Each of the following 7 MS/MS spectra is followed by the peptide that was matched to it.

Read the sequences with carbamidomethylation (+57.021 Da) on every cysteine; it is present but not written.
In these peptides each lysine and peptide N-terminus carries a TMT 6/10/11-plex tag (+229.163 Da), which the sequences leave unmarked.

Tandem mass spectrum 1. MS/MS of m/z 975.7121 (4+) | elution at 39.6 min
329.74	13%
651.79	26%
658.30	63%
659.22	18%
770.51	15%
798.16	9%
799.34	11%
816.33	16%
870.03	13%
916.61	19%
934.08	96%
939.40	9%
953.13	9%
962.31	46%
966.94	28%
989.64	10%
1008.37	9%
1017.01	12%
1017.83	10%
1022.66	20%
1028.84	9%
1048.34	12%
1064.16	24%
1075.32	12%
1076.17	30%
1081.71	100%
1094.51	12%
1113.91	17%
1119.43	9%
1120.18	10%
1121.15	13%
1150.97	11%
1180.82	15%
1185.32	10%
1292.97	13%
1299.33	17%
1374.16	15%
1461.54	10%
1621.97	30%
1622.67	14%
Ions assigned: 658.30: y4 | 329.74: y4 2+ | 816.33: y6 +GT | 1081.71: y17 2+ | 870.03: b14 2+ | 934.08: b15 2+ +Q | 1064.16: b17 2+ +PY | 1121.15: b18 2+ +N | 1185.32: b19 2+ +Q | 1374.16: b22 2+ +SQY | 1461.54: b24 2+ +SS | 1621.97: b27 2+ +YGT | 799.34: y6-NH3 | 1292.97: b21 2+ or y21-H2O 2+ | 659.22: y4 M+1
Candidate: ASYSSGYQSHQGQQQPYNQSQYSSYGTPQGK
Confidence: 0.90
Next best: -
PTMs: only the fixed ones | Share of listed intensity explained: 53% | From protein: Interleukin enhancer-binding factor 3 (Ilf3, Q9Z1X4) | Protein positions: 744-774 | Protein's organism: Mus musculus | Order not shown by the fragments: A1-Q14, P16-Y17, S20-Y22, G26-T27, P28-K31

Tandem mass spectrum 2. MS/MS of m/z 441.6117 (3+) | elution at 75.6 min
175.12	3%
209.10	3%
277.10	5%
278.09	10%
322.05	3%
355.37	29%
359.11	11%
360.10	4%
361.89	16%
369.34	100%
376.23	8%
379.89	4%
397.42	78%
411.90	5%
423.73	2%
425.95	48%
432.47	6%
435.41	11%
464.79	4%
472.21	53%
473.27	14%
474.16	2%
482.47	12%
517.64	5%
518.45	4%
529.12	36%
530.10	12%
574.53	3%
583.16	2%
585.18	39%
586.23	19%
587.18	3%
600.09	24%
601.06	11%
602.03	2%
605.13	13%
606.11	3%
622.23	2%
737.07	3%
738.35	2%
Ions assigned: 376.23: y1 +K | 361.89: y4 2+ +HLP | 397.42: y5 2+ +A | 482.47: y7 2+ +AV | 359.11: b1 +E | 529.12: b3 +AV | 600.09: b4 +A | 369.34: b5 2+ +H | 425.95: b6 2+ +L | 360.10: b1 M+1 | 530.10: b3 M+1 | 601.06: b4 M+1
Candidate: EAVAHLPK
Confidence: 0.95
Next best: -
PTMs: only the fixed ones | Share of listed intensity explained: 58% | From protein: Probable ATP-dependent DNA helicase HFM1 (Hfm1, D3Z4R1) | Protein positions: 978-985 | Protein's organism: Mus musculus | Order not shown by the fragments: A2-V3

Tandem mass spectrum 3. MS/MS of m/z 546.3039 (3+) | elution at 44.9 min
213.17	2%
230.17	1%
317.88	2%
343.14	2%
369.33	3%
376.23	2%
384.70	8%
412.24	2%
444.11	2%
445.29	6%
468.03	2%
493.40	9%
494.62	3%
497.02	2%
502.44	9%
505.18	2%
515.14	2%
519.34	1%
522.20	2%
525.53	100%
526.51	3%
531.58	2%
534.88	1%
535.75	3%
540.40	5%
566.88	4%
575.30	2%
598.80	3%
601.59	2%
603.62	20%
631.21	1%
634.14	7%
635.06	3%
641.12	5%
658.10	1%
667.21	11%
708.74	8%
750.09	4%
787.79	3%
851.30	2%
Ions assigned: 376.23: y1 +K | 634.14: y3 +EE | 343.14: b1 +L | 502.44: b7 2+ | 566.88: b8 2+ +E | 493.40: b7-H2O 2+ | 540.40: parent-H2O 3+ | 635.06: y3 M+1
Candidate: LCTVNSVEEK
Confidence: 0.90
Next best: -
PTMs: only the fixed ones | Share of listed intensity explained: 16% | Order not shown by the fragments: C2-V7

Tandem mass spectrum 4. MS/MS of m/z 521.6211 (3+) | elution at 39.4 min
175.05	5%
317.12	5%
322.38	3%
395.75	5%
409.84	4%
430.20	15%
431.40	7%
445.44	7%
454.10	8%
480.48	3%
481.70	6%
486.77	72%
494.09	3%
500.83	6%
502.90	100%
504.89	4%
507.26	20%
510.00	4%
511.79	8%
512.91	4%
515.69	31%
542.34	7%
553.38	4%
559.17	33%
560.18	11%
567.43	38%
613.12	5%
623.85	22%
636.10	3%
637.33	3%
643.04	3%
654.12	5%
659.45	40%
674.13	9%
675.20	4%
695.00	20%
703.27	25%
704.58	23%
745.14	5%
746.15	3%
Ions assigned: 175.05: y1 +R | 317.12: y3 +AA | 430.20: y4 +L | 559.17: y5 +E | 674.13: y6 +D | 745.14: y7 +A | 502.90: b7 2+ | 567.43: b8 2+ +E | 623.85: b9 2+ +L | 659.45: b10 2+ +A | 695.00: b11 2+ +A | 515.69: parent-H2O 3+ | 560.18: y5 M+1 | 675.20: y6 M+1
Candidate: RPTSFADELAAR
Confidence: 0.99
Next best: -
PTMs: only the fixed ones | Share of listed intensity explained: 58% | From protein: WASH complex subunit 2 (Washc2, Q6PGL7) | Protein positions: 281-292 | Protein's organism: Mus musculus | Order not shown by the fragments: R1-F5

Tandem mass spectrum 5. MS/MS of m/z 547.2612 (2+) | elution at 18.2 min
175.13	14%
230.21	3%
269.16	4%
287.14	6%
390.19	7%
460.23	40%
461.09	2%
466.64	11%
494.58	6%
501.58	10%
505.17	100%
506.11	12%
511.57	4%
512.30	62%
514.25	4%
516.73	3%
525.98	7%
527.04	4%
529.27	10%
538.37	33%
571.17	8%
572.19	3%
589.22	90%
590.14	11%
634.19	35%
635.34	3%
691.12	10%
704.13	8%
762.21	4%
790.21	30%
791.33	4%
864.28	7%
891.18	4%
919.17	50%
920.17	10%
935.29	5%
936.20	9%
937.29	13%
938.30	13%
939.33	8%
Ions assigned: 175.13: y1 +R | 460.23: y4 +GVE | 589.22: y5 +E | 704.13: y6 +D | 390.19: b1 +C | 505.17: b2 +D | 634.19: b3 +E | 691.12: b4 +G | 790.21: b5 +V | 919.17: b6 +E | 287.14: y2-NH3 | 571.17: y5-H2O | 762.21: a5 | 538.37: parent-H2O 2+ | 461.09: y4 M+1 | 506.11: b2 M+1 | 590.14: y5 M+1 | 635.34: b3 M+1 | 791.33: b5 M+1 | 920.17: b6 M+1
Candidate: CDEGVER
Confidence: 0.99
Next best: -
PTMs: only the fixed ones | Share of listed intensity explained: 72% | From protein: Rho GTPase-activating protein 35 (Arhgap35, Q91YM2) | Protein positions: 202-208 | Protein's organism: Mus musculus | Order not shown by the fragments: none

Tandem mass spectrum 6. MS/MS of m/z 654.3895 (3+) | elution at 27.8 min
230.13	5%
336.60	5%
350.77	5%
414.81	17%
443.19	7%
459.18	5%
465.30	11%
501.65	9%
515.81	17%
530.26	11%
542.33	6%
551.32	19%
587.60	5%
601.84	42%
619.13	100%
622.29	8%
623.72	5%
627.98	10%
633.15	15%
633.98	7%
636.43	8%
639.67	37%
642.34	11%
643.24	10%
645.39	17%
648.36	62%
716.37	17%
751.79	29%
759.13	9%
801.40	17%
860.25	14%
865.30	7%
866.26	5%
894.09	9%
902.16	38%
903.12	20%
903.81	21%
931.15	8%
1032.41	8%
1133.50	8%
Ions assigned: 459.18: y4 | 230.13: y4 2+ | 530.26: y5 +A | 759.13: y7 +TQ | 860.25: y8 +T | 931.15: y9 +A | 1032.41: y10 +T | 1133.50: y11 +T | 350.77: b2 2+ +KI | 414.81: b3 2+ +Q | 465.30: b4 2+ +T | 515.81: b5 2+ +T | 551.32: b6 2+ +A | 601.84: b7 2+ +T | 716.37: b9 2+ +TQ | 751.79: b10 2+ +A | 801.40: b11 2+ +V | 865.30: b12 2+ +Q | 894.09: b13 2+ +G | 622.29: y12-H2O 2+ | 648.36: parent-H2O 3+
Candidate: KIQTTATTQAVQGR
Confidence: 0.99
Next best: -
PTMs: only the fixed ones | Share of listed intensity explained: 49% | From protein: Neurobeachin (Nbea, Q9EPN1) | Protein positions: 1269-1282 | Protein's organism: Mus musculus | Order not shown by the fragments: K1-I2, T8-Q9

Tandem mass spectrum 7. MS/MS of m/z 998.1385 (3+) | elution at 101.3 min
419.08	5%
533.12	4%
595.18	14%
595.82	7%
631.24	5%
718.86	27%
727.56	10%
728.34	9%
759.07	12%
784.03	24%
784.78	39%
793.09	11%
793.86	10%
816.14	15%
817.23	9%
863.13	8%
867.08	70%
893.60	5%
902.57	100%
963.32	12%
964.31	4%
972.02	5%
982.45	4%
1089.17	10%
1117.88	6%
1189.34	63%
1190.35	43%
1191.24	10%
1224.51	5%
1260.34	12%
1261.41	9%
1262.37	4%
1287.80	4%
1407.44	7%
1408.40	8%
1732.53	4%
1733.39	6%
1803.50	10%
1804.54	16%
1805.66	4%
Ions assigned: 419.08: y3 +PFR | 533.12: y4 +N | 759.07: y6 +PE | 816.14: y7 +G | 963.32: y8 +F | 1189.34: y10 +PE | 595.18: y10 2+ | 1260.34: y11 +A | 631.24: y11 2+ | 1407.44: y12 +F | 863.13: b5 | 1224.51: b8 +PTY | 727.56: b10 2+ +ET | 793.09: b11 2+ +M | 1732.53: b12 +F | 867.08: b12 2+ | 1803.50: b13 +A | 902.57: b13 2+ | 1089.17: b16 2+ +PEF | 1117.88: b17 2+ +G | 1287.80: b20 2+ +PEN | 784.03: b11-H2O 2+ | 817.23: y7 M+1 | 964.31: y8 M+1 | 1190.35: y10 M+1 | 1261.41: y11 M+1
Candidate: EVQYNPTYETMFAPEFGPENPFR
Confidence: 0.90
Next best: -
PTMs: only the fixed ones | Share of listed intensity explained: 75% | From protein: Pre-mRNA-processing factor 17 (Cdc40, Q9DC48) | Protein positions: 78-100 | Protein's organism: Mus musculus | Order not shown by the fragments: E1-N5, P6-Y8, E9-T10, P14-E15, P18-E19, P21-R23

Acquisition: The sample originates from Mus musculus. The proteins were cleaved with trypsin. Fragmented by CID. Fragment m/z values are accurate only to about 0.5.